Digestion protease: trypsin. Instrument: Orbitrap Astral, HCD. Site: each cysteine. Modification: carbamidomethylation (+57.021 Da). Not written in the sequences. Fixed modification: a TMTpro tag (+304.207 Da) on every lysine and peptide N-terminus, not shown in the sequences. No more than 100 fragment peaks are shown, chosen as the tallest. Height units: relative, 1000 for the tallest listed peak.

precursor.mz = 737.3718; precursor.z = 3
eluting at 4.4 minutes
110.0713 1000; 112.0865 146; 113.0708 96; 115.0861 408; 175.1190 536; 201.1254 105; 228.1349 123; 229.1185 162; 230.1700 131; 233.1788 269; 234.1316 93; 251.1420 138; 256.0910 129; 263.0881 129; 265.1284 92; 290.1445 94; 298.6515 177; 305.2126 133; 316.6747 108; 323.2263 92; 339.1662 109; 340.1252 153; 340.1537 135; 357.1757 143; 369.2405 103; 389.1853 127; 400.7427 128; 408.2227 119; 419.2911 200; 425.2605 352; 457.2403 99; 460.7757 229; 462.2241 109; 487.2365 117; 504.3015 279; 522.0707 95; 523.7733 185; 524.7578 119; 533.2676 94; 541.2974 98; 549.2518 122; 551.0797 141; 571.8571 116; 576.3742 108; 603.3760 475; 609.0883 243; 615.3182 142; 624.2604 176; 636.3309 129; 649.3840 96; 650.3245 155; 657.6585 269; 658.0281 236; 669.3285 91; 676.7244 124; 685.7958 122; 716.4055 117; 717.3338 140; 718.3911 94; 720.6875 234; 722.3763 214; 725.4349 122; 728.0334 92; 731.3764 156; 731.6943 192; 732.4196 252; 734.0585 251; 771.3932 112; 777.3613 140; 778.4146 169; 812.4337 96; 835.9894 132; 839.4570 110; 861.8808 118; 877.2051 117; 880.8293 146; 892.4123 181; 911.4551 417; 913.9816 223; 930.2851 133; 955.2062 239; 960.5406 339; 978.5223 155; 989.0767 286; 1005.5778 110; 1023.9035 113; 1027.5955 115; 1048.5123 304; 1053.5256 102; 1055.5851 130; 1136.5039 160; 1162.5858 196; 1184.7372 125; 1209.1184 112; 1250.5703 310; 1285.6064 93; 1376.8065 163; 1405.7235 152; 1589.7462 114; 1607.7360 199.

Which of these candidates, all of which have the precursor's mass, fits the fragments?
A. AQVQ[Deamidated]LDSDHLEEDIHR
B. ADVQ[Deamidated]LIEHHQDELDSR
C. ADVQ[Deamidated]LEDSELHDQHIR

Option A. Ion types: b and y; matched: 15 for A, 2 for B and 3 for C.

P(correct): 99%
Fragment ions: [(175.12, "y1"), (425.26, "y3"), (669.33, "y5"), (911.46, "y7"), (1048.51, "y8"), (524.76, "y8 2+"), (1250.57, "y10"), (1607.74, "y13"), (504.30, "b2"), (603.38, "b3"), (732.42, "b4"), (960.54, "b6"), (1162.59, "b8"), (650.32, "b9 2+"), (771.39, "b11 2+"), (731.69, "p-NH3 3+"), (340.13, "internal SDH"), (357.18, "internal QVQ[Deamidated]"), (110.07, "H immonium"), (112.09, "R-NH3 immonium"), (305.21, "whole tag")]